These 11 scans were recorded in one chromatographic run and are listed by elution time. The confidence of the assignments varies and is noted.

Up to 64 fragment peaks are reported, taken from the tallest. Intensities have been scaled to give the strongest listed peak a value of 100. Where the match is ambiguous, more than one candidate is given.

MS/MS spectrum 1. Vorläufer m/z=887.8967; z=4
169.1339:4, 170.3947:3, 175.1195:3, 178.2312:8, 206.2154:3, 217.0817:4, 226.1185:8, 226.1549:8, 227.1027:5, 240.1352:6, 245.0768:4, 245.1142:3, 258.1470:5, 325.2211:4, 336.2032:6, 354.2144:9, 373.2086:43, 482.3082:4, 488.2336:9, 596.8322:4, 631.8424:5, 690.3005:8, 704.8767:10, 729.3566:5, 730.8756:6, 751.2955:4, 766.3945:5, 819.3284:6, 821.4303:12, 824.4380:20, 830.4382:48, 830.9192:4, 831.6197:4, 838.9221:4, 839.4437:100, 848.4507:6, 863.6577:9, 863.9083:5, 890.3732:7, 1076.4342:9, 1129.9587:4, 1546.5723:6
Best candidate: KPQKPVKEEQSGPVDEKGNDS[Phospho]DGEAESDDPEK
Match confidence: fairly confident
Error: +2.9 ppm; Share of listed intensity explained: 36%; Source protein: Vacuolar protein sorting-associated protein 4B (Vps4b, P46467)
Interpreted peaks:
373.2086,y3
488.2336,y4
690.3005,y6
819.3284,y7
890.3732,y8
1076.4342,y10
226.1549,b2
354.2144,b3
482.3082,b4
596.8322,b10(2+)
824.4380,b15(2+)
258.1470,y2-18
1546.5723,y15-98
1129.9587,y22-98(2+)
336.2032,b3-18
631.8424,b11-17(2+)
325.2211,int KPV

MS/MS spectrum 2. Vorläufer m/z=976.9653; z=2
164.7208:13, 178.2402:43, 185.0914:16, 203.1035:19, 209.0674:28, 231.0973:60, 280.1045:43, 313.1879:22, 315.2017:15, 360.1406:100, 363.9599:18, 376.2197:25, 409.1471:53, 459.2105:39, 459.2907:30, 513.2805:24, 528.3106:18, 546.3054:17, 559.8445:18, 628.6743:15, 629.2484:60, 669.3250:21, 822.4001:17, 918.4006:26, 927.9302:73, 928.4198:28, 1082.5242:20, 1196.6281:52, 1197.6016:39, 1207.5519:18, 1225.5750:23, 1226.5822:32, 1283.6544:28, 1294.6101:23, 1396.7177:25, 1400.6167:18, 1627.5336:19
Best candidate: TEEVLSPDGSPSKS[Phospho]PSKK
Match confidence: fairly confident
Other contenders: TEEVLSPDGSPS[Phospho]KSPSKK [doubtful]
Error: +1.1 ppm; Share of listed intensity explained: 41%; Source protein: Gamma-adducin (Add3, Q9QYB5)
Interpreted peaks (first sequence):
459.2907,y4
1082.5242,y10
1294.6101,y12
231.0973,b2
360.1406,b3
459.2105,b4
928.4198,b9
528.3106,y5-98
1196.6281,y12-98
1283.6544,y13-98
1396.7177,y14-98
203.1035,a2
313.1879,int PSK

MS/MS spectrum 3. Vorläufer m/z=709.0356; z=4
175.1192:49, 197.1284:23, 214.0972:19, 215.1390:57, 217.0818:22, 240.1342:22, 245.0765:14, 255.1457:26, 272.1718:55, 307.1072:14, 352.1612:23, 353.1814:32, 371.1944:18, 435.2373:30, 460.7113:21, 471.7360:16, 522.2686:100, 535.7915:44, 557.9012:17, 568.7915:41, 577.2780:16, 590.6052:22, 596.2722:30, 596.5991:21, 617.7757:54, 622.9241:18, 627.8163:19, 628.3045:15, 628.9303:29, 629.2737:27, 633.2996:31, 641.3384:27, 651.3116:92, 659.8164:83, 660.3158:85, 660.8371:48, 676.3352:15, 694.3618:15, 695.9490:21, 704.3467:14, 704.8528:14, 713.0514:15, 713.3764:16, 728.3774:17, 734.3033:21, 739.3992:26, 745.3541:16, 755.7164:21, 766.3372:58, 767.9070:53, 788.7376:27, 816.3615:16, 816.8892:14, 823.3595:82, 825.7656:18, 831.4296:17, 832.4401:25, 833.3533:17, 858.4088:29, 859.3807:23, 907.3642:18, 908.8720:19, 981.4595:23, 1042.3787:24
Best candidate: VDHKDVGTEPRS[Phospho]DDDS[Phospho]PGDESYPR
Match confidence: leaning
Other contenders: VDHKDVGT[Phospho]EPRSDDDS[Phospho]PGDESYPR [doubtful]; VDHKDVGT[Phospho]EPRS[Phospho]DDDSPGDESYPR [doubtful]
Source protein: Lysosomal-trafficking regulator (Lyst, P97412)
Interpreted peaks (first sequence):
175.1192,y1
272.1718,y2
435.2373,y3
522.2686,y4
651.3116,y5
766.3372,y6
823.3595,y7
460.7113,y8(2+)
352.1612,b3
981.4595,b9
255.1457,y2-17
633.2996,y5-18
577.2780,b5-18
676.3352,b6-18

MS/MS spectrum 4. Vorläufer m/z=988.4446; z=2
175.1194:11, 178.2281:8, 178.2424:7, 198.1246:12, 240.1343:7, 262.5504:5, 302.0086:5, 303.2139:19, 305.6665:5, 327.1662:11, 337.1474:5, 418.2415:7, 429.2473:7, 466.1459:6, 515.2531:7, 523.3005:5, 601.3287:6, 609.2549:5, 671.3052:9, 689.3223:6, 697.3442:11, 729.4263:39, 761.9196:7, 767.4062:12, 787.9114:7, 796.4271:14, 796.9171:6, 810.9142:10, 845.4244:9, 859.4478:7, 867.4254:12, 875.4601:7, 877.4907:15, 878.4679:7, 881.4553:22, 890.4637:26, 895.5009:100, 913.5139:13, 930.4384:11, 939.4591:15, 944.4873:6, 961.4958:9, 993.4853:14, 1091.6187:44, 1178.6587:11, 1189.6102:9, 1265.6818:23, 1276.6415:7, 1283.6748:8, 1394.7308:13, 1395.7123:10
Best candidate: TSS[Phospho]KESSPVPS[Phospho]PTLDRK
Match confidence: leaning
Other contenders: TS[Phospho]SKESSPVPS[Phospho]PTLDRK [doubtful]; T[Phospho]SSKESSPVPS[Phospho]PTLDRK [doubtful]
Source protein: Spectrin beta chain, non-erythrocytic 1 (Sptbn1, Q62261)
Interpreted peaks (first sequence):
303.2139,y2
418.2415,y3
729.4263,y6
993.4853,y8
1189.6102,y10
1276.6415,y11
810.9142,y14(2+)
895.5009,y8-98
1091.6187,y10-98
1178.6587,y11-98
1265.6818,y12-98
1394.7308,y13-98
761.9196,y14-98(2+)
845.4244,y15-98(2+)
515.2531,b5-98
689.3223,b7-98
939.4591,precursor-98(2+)

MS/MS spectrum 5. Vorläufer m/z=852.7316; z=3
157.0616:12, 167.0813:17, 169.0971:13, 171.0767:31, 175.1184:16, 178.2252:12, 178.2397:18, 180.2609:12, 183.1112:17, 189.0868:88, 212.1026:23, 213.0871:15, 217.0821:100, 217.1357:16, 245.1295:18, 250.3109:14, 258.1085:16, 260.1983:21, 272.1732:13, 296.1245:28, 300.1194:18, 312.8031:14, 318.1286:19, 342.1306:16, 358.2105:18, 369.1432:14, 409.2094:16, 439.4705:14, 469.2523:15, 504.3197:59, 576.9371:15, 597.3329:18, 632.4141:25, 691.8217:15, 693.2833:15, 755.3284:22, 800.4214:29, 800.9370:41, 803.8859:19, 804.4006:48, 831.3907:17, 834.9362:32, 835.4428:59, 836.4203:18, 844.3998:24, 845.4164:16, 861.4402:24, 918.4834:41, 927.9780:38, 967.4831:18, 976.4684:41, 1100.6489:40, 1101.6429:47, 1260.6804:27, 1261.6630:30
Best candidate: SETSSNPSS[Phospho]PEIC[Carbamidomethyl]PNKEKPFIK
Match confidence: leaning
Other contenders: SETSSNPS[Phospho]SPEIC[Carbamidomethyl]PNKEKPFIK [doubtful]
Interpreted peaks (first sequence):
260.1983,y2
504.3197,y4
632.4141,y5
1100.6489,y9
1260.6804,y10
217.0821,b2
318.1286,b3
834.9362,y14-98(2+)
300.1194,b3-18
189.0868,a2
358.2105,int PFI
597.3329,int PNKEK
835.4428,y14-98(2+) iso1
1101.6429,y9 iso1

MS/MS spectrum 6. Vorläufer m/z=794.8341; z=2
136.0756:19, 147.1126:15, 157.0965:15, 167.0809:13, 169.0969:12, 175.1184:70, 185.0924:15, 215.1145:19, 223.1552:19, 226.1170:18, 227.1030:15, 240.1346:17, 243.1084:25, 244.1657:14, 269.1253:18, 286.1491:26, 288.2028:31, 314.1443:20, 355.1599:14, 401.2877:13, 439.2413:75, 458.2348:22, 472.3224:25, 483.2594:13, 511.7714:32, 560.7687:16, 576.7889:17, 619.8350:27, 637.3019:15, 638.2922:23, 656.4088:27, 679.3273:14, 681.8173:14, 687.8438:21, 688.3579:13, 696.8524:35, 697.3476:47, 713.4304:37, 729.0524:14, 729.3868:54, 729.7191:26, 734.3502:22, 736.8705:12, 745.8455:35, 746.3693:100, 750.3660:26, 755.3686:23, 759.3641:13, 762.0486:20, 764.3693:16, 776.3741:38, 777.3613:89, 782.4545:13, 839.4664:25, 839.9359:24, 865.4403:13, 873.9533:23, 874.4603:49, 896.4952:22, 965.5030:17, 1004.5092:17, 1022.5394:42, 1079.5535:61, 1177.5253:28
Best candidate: AGGGAGGS[Phospho]GGS[Phospho]GPSAILR
Match confidence: confident
Error: +5.8 ppm; Share of listed intensity explained: 25%; Source protein: Voltage-dependent calcium channel gamma-8 subunit (Cacng8, Q8VHW2)
Interpreted peaks:
175.1184,y1
288.2028,y2
401.2877,y3
472.3224,y4
656.4088,y6
713.4304,y7
243.1084,b4
314.1443,b5
782.4545,y8-98
839.4664,y9-98
896.4952,y10-98
1177.5253,y13-98
681.8173,y16-98(2+)
215.1145,a4
286.1491,a5
745.8455,precursor-98(2+)

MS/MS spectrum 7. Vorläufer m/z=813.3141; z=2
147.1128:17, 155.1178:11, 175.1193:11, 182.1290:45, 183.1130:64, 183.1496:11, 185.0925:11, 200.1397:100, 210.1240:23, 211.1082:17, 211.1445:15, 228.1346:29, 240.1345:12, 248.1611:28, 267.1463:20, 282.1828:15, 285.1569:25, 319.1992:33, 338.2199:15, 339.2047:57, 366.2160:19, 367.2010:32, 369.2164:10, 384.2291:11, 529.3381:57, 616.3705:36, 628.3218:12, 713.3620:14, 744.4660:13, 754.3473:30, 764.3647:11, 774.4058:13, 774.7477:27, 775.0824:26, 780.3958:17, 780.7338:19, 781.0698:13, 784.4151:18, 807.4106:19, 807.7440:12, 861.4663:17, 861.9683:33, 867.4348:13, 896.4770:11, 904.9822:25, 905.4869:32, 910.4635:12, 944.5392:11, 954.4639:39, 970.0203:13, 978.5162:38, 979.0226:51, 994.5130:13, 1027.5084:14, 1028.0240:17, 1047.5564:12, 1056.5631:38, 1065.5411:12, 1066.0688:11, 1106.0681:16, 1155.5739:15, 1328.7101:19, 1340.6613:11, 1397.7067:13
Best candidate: QSS[Phospho]C[Carbamidomethyl]ESITDEFSR
Match confidence: tentative
Other contenders: QS[Phospho]SC[Carbamidomethyl]ESITDEFSR [tentative]
Source protein: A-kinase anchor protein SPHKAP (Sphkap, Q6NSW3)
Interpreted peaks (first sequence):
175.1193,y1
754.3473,y6
867.4348,y7
954.4639,y8

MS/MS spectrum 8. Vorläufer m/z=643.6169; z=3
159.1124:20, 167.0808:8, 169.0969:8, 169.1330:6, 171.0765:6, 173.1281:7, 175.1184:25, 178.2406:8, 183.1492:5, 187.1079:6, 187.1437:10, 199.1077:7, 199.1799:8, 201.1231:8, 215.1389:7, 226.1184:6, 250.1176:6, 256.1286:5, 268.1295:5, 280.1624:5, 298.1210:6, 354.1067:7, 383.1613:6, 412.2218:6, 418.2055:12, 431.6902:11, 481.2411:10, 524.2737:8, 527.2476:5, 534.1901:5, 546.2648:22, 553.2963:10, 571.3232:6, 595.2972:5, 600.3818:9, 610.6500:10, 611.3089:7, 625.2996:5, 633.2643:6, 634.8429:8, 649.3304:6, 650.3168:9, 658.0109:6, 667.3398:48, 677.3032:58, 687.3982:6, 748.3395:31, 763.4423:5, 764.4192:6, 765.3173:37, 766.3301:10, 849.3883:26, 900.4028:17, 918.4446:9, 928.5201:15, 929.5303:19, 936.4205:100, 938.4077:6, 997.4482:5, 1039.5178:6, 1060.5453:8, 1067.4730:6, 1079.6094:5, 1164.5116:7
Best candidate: SVS[Phospho]PTVNPMSTAMQNER
Match confidence: fairly confident
Other contenders: S[Phospho]VSPTVNPMSTAMQNER [doubtful]
Error: +6.2 ppm; Share of listed intensity explained: 59%; Source protein: Bone morphogenetic protein receptor type-2 (Bmpr2, O35607)
Interpreted peaks (first sequence):
175.1184,y1
418.2055,y3
546.2648,y4
677.3032,y5
748.3395,y6
849.3883,y7
936.4205,y8
1164.5116,y10
187.1079,b2
354.1067,b3
765.3173,b7
169.0969,b2-18
256.1286,b3-98
534.1901,b5-18
553.2963,b6-98
633.2643,b6-18
667.3398,b7-98
159.1124,a2
173.1281,int TV-28
199.1077,int PT
201.1231,int TV
412.2218,int PTVN

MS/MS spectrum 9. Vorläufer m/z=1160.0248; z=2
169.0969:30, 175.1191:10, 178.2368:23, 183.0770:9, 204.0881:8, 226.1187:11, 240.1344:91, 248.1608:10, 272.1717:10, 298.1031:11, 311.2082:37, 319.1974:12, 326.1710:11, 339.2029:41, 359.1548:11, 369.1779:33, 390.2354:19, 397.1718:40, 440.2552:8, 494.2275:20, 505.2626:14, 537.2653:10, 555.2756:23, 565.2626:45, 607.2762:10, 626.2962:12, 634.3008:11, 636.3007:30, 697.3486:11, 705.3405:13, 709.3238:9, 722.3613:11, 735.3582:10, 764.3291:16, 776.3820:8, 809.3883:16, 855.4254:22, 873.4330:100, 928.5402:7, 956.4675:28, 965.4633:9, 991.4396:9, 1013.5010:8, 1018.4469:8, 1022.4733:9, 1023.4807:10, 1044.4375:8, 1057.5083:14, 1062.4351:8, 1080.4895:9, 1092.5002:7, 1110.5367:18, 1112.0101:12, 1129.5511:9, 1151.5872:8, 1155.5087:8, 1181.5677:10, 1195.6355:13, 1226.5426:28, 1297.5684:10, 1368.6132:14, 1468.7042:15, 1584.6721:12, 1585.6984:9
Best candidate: [Gln->pyro-Glu]-QADVPAAVTDAAATT[Phospho]PAAEDAATK
Match confidence: fairly confident
Error: +1.5 ppm; Share of listed intensity explained: 67%; Source protein: Neuromodulin (Gap43, P06837)
Interpreted peaks:
248.1608,y2
319.1974,y3
390.2354,y4
505.2626,y5
634.3008,y6
705.3405,y7
776.3820,y8
873.4330,y9
1155.5087,y11
1226.5426,y12
1297.5684,y13
1368.6132,y14
1584.6721,y16
183.0770,b2
298.1031,b3
397.1718,b4
494.2275,b5
565.2626,b6
636.3007,b7
735.3582,b8
1022.4733,b11
855.4254,y9-18
956.4675,y10-98
1057.5083,y11-98
369.1779,a4
537.2653,a6
169.0969,int PA
240.1344,int PAA
339.2029,int VPAA
359.1548,int TDAA
555.2756,int PAAVTD
1023.4807,b11 iso1

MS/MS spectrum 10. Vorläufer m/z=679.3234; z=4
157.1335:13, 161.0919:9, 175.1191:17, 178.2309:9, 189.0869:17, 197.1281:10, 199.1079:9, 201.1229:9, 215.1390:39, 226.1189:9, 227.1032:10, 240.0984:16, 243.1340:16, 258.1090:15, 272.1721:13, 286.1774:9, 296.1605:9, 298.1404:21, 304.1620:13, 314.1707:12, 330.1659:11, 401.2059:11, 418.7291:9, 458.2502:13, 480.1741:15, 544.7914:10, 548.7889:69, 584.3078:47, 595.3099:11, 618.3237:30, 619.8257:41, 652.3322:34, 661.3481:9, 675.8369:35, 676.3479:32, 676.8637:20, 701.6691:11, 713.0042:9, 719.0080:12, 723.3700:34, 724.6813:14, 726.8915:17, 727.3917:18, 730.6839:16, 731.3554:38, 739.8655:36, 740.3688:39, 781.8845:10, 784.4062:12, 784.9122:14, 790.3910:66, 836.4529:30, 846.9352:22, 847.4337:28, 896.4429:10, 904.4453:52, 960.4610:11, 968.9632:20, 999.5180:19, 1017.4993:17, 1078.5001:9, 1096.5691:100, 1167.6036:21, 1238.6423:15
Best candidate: ELALSS[Phospho]PEDLTQDFEELKREER
Match confidence: leaning
Other contenders: ELALS[Phospho]SPEDLTQDFEELKREER [doubtful]
Source protein: Microtubule-associated protein 1A (Map1a, Q9QYR6)
Interpreted peaks (first sequence):
175.1191,y1
304.1620,y2
544.7914,y8(2+)
618.3237,y9(2+)
675.8369,y10(2+)
739.8655,y11(2+)
790.3910,y12(2+)
846.9352,y13(2+)
904.4453,y14(2+)
968.9632,y15(2+)
1017.4993,y16(2+)
243.1340,b2
314.1707,b3
731.3554,y11-17(2+)
781.8845,y12-17(2+)
960.4610,y15-17(2+)
296.1605,b3-18
215.1390,a2
286.1774,a3
330.1659,int DLT
740.3688,y11(2+) iso1
847.4337,y13(2+) iso1

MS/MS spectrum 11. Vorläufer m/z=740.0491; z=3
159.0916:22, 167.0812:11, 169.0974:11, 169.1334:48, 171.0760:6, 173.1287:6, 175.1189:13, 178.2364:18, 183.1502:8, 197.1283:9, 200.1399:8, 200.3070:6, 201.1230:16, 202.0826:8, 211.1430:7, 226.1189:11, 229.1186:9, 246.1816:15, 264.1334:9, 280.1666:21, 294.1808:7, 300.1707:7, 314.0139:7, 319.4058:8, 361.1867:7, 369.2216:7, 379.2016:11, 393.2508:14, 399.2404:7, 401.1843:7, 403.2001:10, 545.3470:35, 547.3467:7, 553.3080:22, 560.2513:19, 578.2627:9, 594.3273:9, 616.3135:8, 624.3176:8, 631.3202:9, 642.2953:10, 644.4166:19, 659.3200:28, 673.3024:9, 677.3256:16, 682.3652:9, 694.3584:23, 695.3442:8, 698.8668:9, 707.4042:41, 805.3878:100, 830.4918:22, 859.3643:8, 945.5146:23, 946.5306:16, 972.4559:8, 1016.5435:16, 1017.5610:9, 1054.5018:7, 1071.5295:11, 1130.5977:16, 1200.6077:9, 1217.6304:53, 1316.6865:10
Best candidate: LPS[Phospho]LSVQPVSNADWVWLVK
Match confidence: confident
Error: +0.9 ppm; Share of listed intensity explained: 67%; Source protein: Brefeldin A-inhibited guanine nucleotide-exchange protein 3 (Arfgef3, Q3UGY8)
Interpreted peaks:
246.1816,y2
545.3470,y4
644.4166,y5
830.4918,y6
945.5146,y7
1016.5435,y8
1130.5977,y9
1217.6304,y10
1316.6865,y11
211.1430,b2
578.2627,b5
677.3256,b6
805.3878,b7
1200.6077,y10-17
698.8668,y12-17(2+)
280.1666,b3-98
393.2508,b4-98
560.2513,b5-18
659.3200,b6-18
707.4042,b7-98
1071.5295,b10-17
183.1502,a2
169.1334,int PV-28
173.1287,int LS-28
197.1283,int PV
201.1230,int LS
202.0826,int SN
226.1189,int QP
300.1707,int WL
399.2404,int VWL
401.1843,int DWV
159.0916,Imm-W

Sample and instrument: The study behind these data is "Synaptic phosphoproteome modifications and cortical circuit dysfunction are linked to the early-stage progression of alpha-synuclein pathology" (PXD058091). The biological source of the sample is Mus musculus. Sample details: strain: C57; material: sensorimotor cortex homogenate; treatment: monomeric alpha-synuclein (control); time: 3 months post-injection; extract: phosphopeptide enrichment (PolyMAC). Proteolysis was carried out with trypsin. How were the spectra acquired? On Orbitrap Fusion Lumos, using HCD.